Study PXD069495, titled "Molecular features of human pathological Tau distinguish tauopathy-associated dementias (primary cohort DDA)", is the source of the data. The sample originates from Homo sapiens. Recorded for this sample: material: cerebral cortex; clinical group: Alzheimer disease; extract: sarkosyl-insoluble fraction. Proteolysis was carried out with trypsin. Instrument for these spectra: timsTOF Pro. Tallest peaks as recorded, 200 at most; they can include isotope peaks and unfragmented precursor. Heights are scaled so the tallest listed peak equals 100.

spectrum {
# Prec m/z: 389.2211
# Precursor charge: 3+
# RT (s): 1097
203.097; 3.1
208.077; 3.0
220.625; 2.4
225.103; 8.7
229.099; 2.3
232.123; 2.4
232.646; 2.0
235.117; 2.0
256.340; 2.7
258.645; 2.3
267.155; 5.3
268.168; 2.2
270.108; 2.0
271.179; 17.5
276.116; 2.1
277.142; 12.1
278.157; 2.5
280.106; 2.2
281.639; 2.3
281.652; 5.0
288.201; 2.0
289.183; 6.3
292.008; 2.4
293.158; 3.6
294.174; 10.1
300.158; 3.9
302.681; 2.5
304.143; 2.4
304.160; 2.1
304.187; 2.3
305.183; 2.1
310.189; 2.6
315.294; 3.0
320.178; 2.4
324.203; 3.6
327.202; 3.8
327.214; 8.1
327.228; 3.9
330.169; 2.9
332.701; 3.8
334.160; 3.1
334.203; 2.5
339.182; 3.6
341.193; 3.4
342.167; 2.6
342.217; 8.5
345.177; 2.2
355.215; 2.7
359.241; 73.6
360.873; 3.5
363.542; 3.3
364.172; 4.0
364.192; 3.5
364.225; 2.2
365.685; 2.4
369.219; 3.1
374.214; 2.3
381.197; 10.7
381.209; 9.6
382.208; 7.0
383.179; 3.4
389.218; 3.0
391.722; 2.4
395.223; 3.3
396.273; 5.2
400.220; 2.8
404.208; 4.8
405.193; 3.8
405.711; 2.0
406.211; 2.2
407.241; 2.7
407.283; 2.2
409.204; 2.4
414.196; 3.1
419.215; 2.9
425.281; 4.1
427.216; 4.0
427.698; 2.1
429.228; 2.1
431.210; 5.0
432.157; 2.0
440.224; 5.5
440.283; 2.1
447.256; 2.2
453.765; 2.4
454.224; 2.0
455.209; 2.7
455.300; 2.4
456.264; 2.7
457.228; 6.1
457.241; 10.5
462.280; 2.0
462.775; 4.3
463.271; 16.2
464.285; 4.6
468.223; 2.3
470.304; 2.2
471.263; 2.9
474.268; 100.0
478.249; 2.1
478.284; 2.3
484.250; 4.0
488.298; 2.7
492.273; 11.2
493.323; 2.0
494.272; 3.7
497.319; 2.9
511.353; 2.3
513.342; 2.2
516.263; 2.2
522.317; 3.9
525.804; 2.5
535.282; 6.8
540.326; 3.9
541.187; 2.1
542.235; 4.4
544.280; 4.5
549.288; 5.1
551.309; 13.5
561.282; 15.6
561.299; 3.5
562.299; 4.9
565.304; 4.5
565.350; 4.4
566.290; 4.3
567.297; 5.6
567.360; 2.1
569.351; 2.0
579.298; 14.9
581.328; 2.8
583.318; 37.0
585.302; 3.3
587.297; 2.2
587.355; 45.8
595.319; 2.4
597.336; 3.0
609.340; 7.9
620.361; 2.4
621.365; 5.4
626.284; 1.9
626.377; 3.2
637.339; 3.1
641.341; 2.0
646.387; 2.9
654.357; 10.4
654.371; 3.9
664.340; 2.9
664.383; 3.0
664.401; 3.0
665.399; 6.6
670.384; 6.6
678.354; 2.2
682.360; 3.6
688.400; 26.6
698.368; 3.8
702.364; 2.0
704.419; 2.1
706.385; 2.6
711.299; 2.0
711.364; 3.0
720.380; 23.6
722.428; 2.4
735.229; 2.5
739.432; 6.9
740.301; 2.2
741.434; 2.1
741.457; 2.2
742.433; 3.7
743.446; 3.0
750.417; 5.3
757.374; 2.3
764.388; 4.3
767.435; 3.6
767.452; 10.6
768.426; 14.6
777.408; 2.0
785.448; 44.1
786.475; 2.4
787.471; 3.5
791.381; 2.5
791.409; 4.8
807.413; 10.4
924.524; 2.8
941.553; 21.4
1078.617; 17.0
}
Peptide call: SHRPTLDALR (99%)
Modified residues: none
Chemical formula: C49H84N18O15
Calculated monoisotopic mass: 1164.6364 Da
Matched intensity: 46%
Protein match: Spectrin beta chain, non-erythrocytic 2 (SPTBN2, O15020)
Residues: 798-807
Organism: Homo sapiens
Fragment annotation: 271.179 is y2-NH3, 281.639 is b5-NH3 2+, 288.201 is y2, 294.174 is y5 2+, 300.158 is int. LDA, 330.169 is int. TLD, 342.217 is y3-NH3, 359.241 is y3, 364.172 is b3-NH3, 381.197 is b3, 389.218 is precursor 3+, 404.208 is b7 2+, 431.210 is b8-NH3 2+, 456.264 is y4-H2O, 457.241 is y4-NH3, 462.280 is y8-H2O 2+, 462.775 is y8-NH3 2+, 474.268 is y4, 478.249 is b4, 551.309 is a5, 561.282 is b5-H2O, 569.351 is y5-H2O, 579.298 is b5, 587.355 is y5, 670.384 is y6-H2O, 688.400 is y6, 767.435 is y7-H2O, 768.426 is y7-NH3, 785.448 is y7, 807.413 is b7, 924.524 is y8-NH3, 941.553 is y8, 1078.617 is y9